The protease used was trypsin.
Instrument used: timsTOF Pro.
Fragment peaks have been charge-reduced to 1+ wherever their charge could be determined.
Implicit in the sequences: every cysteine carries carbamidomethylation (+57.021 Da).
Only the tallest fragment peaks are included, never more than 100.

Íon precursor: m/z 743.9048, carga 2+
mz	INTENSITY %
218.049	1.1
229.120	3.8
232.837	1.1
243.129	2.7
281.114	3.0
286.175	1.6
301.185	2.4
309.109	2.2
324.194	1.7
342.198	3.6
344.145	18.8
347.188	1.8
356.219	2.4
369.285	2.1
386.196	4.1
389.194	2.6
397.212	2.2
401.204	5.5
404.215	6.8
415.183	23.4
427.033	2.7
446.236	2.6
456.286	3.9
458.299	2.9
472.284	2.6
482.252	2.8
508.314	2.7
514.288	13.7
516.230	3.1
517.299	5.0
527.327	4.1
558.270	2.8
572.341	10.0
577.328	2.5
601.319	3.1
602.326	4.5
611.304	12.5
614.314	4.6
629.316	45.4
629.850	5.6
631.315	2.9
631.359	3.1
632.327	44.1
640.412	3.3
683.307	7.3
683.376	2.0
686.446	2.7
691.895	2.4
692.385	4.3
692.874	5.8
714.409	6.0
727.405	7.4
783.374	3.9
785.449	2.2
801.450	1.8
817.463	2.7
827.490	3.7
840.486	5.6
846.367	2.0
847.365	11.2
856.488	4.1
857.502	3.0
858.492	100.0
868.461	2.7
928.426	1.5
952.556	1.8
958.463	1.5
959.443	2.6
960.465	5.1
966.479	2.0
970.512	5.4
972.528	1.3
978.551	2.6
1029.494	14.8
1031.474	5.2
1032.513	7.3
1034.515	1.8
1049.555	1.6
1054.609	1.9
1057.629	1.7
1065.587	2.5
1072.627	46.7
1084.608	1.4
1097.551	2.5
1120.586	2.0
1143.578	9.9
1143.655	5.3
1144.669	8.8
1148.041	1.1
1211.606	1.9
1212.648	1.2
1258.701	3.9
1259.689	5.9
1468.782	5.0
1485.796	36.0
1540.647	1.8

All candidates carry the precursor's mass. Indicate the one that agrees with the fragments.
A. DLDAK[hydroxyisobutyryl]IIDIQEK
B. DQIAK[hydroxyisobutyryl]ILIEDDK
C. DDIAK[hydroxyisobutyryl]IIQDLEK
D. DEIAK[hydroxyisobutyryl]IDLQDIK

It's A: DLDAK[hydroxyisobutyryl]IIDIQEK. Ion matches (b and y): 14 for A, 0 for B, 8 for C and 1 for D.

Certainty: highly likely
Fragment ions:
404.215 → y3 +QEK
517.299 → y4 +I
632.327 → y5 +D
858.492 → y7 +II
1072.627 → y8 +K[hydroxyisobutyryl]
1143.655 → y9 +A
572.341 → y9 2+
1258.701 → y10 +D
629.850 → y10 2+
229.120 → b2 +DL
344.145 → b3 +D
415.183 → b4 +A
629.316 → b5 +K[hydroxyisobutyryl]
970.512 → b8 +IID
614.314 → y5-H2O
727.405 → y6-H2O
840.486 → y7-H2O
1054.609 → y8-H2O
611.304 → b5-H2O
1065.587 → b9-H2O
601.319 → a5
286.175 → int. AK[hydroxyisobutyryl]
401.204 → int. DAK[hydroxyisobutyryl]
514.288 → int. LDAK[hydroxyisobutyryl]